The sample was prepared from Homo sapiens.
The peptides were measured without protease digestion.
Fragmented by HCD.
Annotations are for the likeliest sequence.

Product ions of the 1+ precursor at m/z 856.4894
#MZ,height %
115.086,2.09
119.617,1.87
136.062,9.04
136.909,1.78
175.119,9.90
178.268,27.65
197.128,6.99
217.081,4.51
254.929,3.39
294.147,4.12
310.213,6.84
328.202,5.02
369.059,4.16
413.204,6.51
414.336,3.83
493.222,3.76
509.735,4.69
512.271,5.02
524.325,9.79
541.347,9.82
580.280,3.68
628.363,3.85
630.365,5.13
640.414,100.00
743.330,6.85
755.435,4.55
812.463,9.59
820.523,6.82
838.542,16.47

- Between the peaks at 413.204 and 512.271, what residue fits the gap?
  Delta = 99.067; match: valine (V) (residue mass 99.068).

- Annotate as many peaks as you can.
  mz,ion
175.119,y1 +R
541.347,y5
640.414,y6 +V
755.435,y7 +D
217.081,b2 +TD
413.204,b4 +VP
512.271,b5 +V
524.325,y5-17
197.128,int. VP
310.213,int. PVI

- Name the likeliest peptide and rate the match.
  TDVPVIGR, probability 0.90; or SEVPVARV, probability 0.05
More than one sequence is compatible with the scan.

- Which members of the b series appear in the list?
  b2, b4 and b5.